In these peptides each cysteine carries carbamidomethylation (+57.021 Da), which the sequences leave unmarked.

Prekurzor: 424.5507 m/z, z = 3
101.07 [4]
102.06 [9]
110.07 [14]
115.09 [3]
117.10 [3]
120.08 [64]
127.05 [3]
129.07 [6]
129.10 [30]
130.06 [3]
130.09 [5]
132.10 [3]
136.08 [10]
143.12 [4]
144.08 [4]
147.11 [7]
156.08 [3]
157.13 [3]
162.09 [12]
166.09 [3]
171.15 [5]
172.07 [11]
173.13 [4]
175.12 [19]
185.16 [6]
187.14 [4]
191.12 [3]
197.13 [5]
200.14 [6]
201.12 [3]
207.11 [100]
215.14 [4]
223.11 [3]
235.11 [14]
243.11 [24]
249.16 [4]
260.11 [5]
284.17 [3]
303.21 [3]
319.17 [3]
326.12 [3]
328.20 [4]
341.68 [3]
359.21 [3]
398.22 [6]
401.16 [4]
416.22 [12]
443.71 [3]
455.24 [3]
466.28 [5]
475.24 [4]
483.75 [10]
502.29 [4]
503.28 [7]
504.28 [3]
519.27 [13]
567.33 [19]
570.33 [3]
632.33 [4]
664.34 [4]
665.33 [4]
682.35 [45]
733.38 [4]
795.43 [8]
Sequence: SFAGNLN[Deamidated]TYKR
Certainty: 0.99
Alternatives: none
PTMs: deamidation on N7
Chemical formula: C56H86N16O18
Theoretical neutral mass: 1270.6306 Da
Error: -0.3 ppm
Matched intensity: 63%
Protein: ATP-dependent 6-phosphofructokinase, platelet type (PFKP, Q01813)
Species: Homo sapiens
Measured neutral mass: 1270.630 Da
Stretches of unproven order: S1-F2, T8-Y9
Fragment ions: {"int. AG-28": 101.07, "imm. F": 120.08, "int. AG": 129.07, "imm. Y": 136.08, "int. GN": 172.07, "y1": 175.12, "a2": 207.11, "b2": 235.11, "int. AGN": 243.11, "y4^2": 284.17, "y2": 303.21, "y5^2": 341.68, "y6^2": 398.22, "y7^2": 455.24, "y8-17^2": 475.24, "y8^2": 483.75, "y9^2": 519.27, "y4": 567.33, "y5-18": 664.34, "y5": 682.35, "y6": 795.43}

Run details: The sample was prepared from Homo sapiens. Sample details: material: ejaculated spermatozoa. Digestion enzyme: trypsin. The technique used to fragment the peptides was HCD.